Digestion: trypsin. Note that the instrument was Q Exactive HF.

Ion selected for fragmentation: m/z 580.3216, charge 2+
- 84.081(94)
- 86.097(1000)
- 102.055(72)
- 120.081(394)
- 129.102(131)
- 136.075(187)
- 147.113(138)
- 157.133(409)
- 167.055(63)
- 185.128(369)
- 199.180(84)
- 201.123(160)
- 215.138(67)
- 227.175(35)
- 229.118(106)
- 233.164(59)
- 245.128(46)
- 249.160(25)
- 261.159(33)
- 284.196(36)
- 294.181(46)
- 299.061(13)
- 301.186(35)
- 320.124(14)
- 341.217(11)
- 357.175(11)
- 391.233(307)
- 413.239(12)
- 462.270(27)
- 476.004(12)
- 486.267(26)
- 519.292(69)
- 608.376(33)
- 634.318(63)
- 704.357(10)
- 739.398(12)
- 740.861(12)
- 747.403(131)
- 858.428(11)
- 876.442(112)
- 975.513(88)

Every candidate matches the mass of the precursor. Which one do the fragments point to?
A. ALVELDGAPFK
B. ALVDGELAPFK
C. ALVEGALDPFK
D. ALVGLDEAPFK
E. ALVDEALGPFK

A: ALVELDGAPFK. Matching the b and y ions to the spectrum gives 12 for A, 8 for B, 9 for C, 9 for D and 7 for E.

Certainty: secure, 99%
Identified fragments: y_1 at 147.113, y_2 at 294.181, y_3 at 391.233, y_4 at 462.270, y_5 at 519.292, y_6 at 634.318, y_7 at 747.403, y_8 at 876.442, y_9 at 975.513, b_2 at 185.128, b_3 at 284.196, b_4 at 413.239, y_1-H2O at 129.102, y_8-H2O at 858.428, a_2 at 157.133, internal-VE-CO at 201.123, internal-VE at 229.118, internal-PF at 245.128, internal-LDGA at 357.175, imm K-NH3 at 84.081, imm L/I at 86.097, imm E at 102.055, imm F at 120.081